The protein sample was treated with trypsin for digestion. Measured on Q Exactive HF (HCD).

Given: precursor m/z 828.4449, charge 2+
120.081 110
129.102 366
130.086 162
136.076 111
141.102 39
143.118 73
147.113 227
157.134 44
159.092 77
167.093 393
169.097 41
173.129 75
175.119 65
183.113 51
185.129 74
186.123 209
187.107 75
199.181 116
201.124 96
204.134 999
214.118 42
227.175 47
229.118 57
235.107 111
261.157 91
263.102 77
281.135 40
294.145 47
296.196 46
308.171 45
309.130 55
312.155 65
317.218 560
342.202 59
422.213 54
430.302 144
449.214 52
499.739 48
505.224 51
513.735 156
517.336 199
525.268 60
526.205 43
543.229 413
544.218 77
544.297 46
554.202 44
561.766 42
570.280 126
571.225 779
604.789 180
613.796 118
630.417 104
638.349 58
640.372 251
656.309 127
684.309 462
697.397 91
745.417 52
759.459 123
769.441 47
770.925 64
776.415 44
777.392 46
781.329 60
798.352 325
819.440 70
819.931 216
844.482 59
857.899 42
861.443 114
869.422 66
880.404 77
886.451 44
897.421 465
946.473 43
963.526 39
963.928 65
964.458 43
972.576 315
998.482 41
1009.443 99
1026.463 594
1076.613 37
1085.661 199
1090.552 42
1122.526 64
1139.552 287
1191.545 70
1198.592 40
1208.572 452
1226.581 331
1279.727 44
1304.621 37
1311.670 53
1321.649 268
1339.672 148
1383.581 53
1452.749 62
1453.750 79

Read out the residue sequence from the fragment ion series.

The 2+ precursor ion, m/z 828.4449, has neutral mass 1654.875 Da.

The y-ion series, read from the C-terminus, with a start of 19.018 (water plus a proton):
y1 147.113: +128.095 = K
y2 204.134: +57.021 = G
y3 317.218: +113.084 = L/I
y4 430.302: +113.084 = L/I
y5 517.336: +87.034 = S
y6 630.417: +113.081 = L/I
y7 759.459: +129.042 = E
y9 972.576: +213.117 = a gap consistent with G + R, or N + V
y10 1085.661: +113.085 = L/I
y11 1279.727: +194.066 = H(+57.02)
Last y -> MH+ (whole peptide): 376.16 = a gap, left open

b series read N-terminus first; origin at a proton (1.007):
b2 263.102: +262.095 = a gap consistent with D + F, or M + M
b? 571.225: +308.123 = a gap, left open
b? 684.309: +113.084 = L/I
b? 798.352: +114.043 = N
b? 897.421: +99.069 = V
b? 1026.463: +129.042 = E
b? 1139.552: +113.089 = L/I
b? 1226.581: +87.029 = S
b? 1339.672: +113.091 = L/I
b? 1452.749: +113.077 = L/I
End of the b ladder to MH+ - H2O: 185.12 = a gap consistent with G + K

From b 263.102, y 1279.727 and the neutral mass: 114.06 = N

These singly charged ions give only part of the sequence: <gap 262.095>NH[Carbamidomethyl]LNVELSLLGK. L is written for L/I.

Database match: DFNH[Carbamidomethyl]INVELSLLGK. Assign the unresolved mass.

Gap 262.095 -> DF (262.095)
Total: 1654.868 Da calculated, 1654.875 Da from the precursor.

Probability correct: 0.90
Fragment assignments:
imm F 120.081
y1-H2O 129.102
y1-NH3 130.086
y1 147.113
internal LS-CO 173.129
internal LS-H2O 183.113
y2-H2O 186.123
y2-NH3 187.107
internal LL-CO 199.181
internal LS 201.124
y2 204.134
internal NV 214.118
internal LL 227.175
internal VE 229.118
a2 235.107
b2 263.102
internal NH[Carbamidomethyl]-CO 281.135
internal H[Carbamidomethyl]I 308.171
internal NH[Carbamidomethyl] 309.130
y3 317.218
internal VEL 342.202
internal NH[Carbamidomethyl]I 422.213
y4 430.302
b7(2+) 449.214
b8-NH3(2+) 505.224
b8(2+) 513.735
y5 517.336
a4 543.229
b4-NH3 554.202
b9-NH3(2+) 561.766
b9(2+) 570.280
b4 571.225
b10-H2O(2+) 604.789
b10(2+) 613.796
y6 630.417
y11(2+) 640.372
b5 684.309
y12(2+) 697.397
y7 759.459
y13(2+) 770.925
b6-NH3 781.329
b6 798.352
p-H2O(2+) 819.440
p-NH3(2+) 819.931
a7 869.422
b7-NH3 880.404
b7 897.421
y9 972.576
b8-NH3 1009.443
b8 1026.463
y10 1085.661
b9-NH3 1122.526
b9 1139.552
a10 1198.592
b10-H2O 1208.572
b10 1226.581
y11 1279.727
a11 1311.670
b11-H2O 1321.649
b11 1339.672
b12 1452.749
b12 13C 1453.750